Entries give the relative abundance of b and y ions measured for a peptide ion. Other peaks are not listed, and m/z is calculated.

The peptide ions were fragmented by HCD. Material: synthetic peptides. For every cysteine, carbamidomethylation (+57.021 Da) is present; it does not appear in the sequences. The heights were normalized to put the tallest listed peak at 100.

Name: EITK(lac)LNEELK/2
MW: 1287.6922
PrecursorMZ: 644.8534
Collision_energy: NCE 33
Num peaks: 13
147.1128 24 y1
243.1339 20 b2
260.1969 30 y2
344.1816 2 b3
386.2160 2 b6^2+
389.2395 9 y3
473.2662 10 y7^2+
518.2820 12 y4
523.7900 17 y8^2+
632.3250 62 y5
745.4091 100 y6
945.5251 39 y7
1046.5729 72 y8

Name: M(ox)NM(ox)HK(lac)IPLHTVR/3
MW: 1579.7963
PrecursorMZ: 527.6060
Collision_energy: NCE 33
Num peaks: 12
175.1190 41 y1
256.6506 23 y4^2+
361.7190 38 y6^2+
373.6516 18 b5^2+
375.2350 32 y3
512.2939 55 y4
518.3191 13 y8^2+
586.8486 16 y9^2+
625.3780 15 y5
722.4308 100 y6
746.2960 14 b5
859.3801 17 b6

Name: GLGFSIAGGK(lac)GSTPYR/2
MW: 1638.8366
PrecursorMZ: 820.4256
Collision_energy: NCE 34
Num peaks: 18
171.1128 12 b2
175.1190 44 y1
228.1343 16 b3
338.1823 3 y2
375.2027 4 b4
435.2350 16 y3
462.2347 3 b5
536.2827 6 y4
623.3148 4 y5
680.3362 22 y6
880.4523 9 y7
937.4738 19 y8
994.4952 79 y9
1065.5323 100 y10
1178.6165 28 y11
1265.6484 43 y12
1412.7168 3 y13
1469.7383 6 y14

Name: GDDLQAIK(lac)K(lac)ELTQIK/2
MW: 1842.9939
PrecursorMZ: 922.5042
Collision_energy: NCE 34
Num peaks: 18
147.1128 34 y1
173.0557 15 b2
260.1969 28 y2
288.0826 100 b3
388.2554 18 y3
401.1667 26 b4
489.3031 48 y4
566.3346 8 y8^2+
600.2624 22 b6
602.3872 31 y5
713.3464 9 b7
731.4298 35 y6
913.4625 7 b8
931.5459 64 y7
1131.6620 95 y8
1244.7460 56 y9
1315.7832 80 y10
1443.8417 22 y11

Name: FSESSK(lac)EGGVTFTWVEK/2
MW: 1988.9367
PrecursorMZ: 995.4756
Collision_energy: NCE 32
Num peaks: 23
147.1128 71 y1
235.1077 15 b2
276.1554 30 y2
364.1503 16 b3
375.2238 67 y3
538.2144 8 b5
561.3031 50 y4
591.2697 10 b11^2+
626.8140 18 y11^2+
662.3508 41 y5
726.8721 2 y12^2+
738.3304 5 b6
809.4192 29 y6
867.3730 9 b7
910.4669 68 y7
981.4160 3 b9
1066.5568 15 y9
1080.4844 5 b10
1123.5782 88 y10
1252.6208 100 y11
1452.7369 2 y12
1539.7689 6 y13
1626.8010 2 y14

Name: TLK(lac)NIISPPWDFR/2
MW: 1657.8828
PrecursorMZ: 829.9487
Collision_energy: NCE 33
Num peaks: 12
175.1190 91 y1
215.1390 10 b2
322.1874 100 y2
415.2551 20 b3
437.2143 4 y3
529.2980 13 b4
642.3821 12 b5
817.3992 48 y6
904.4312 46 y7
1017.5153 47 y8
1130.5994 18 y9
1244.6422 12 y10

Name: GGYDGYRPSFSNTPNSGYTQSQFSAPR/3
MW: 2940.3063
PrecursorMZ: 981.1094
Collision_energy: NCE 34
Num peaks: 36
115.0502 1 b2
175.1190 14 y1
272.1717 44 y2
278.1135 7 b3
343.2088 24 y3
393.1405 6 b4
430.2408 36 y4
450.1619 2 b5
577.3093 40 y5
613.2253 2 b6
701.8047 6 b13^2+
705.3679 24 y6
769.3264 38 b7
770.3630 16 y14^2+
792.3999 86 y7
820.8868 3 y15^2+
920.4584 51 y8
953.4112 7 b9
1021.5061 100 y9
1100.4796 17 b10
1165.0514 7 y21^2+
1184.5695 35 y10
1187.5116 18 b11
1241.5909 56 y11
1246.5831 2 y22^2+
1256.5437 4 b23^2+
1275.0939 8 y23^2+
1301.5546 37 b12
1328.6229 47 y12
1332.6073 4 y24^2+
1402.6022 54 b13
1442.6497 28 y26^2+
1442.6659 28 y13
1499.6550 2 b14
1539.7186 71 y14
1613.6979 5 b15